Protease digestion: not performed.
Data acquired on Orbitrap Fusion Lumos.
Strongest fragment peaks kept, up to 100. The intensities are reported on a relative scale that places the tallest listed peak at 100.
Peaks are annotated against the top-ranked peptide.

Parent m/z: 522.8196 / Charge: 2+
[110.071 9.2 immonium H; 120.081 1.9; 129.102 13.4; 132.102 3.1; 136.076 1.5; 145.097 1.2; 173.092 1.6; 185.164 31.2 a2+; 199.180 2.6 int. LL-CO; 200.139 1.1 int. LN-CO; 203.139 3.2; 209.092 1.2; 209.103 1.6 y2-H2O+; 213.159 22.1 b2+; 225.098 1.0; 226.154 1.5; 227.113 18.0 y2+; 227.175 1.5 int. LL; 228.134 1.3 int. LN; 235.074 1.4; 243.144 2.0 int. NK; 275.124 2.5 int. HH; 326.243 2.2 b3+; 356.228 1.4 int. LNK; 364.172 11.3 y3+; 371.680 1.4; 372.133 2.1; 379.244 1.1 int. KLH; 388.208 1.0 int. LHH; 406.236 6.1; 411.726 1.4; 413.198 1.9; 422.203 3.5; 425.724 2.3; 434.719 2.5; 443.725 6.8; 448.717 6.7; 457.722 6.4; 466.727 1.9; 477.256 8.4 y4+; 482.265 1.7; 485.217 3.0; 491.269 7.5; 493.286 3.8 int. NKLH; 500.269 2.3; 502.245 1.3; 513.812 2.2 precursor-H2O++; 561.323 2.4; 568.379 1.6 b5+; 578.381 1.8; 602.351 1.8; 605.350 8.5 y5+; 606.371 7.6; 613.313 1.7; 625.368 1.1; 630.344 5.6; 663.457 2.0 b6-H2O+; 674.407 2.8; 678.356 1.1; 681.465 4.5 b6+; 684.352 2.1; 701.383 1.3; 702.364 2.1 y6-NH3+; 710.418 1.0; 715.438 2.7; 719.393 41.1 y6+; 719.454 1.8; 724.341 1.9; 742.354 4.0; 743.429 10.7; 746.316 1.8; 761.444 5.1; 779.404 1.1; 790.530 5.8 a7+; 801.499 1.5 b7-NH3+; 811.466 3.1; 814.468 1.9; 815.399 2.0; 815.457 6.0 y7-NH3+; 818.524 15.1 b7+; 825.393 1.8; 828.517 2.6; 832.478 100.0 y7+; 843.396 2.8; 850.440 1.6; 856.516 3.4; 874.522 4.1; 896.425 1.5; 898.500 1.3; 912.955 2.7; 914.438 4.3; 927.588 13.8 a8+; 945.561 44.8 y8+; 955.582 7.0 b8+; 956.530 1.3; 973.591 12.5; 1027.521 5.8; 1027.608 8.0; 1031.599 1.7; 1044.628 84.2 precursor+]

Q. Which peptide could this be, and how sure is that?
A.
1. VLLNKLHHA, probability 0.99

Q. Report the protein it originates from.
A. Inositol 1,4,5-trisphosphate-gated calcium channel ITPR1 (ITPR1, Q14643, Homo sapiens), residues 87 to 95.

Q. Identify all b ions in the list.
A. b2, b3, b5, b6, b7 and b8.

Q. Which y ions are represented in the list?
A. y2, y3, y4, y5, y6, y7 and y8.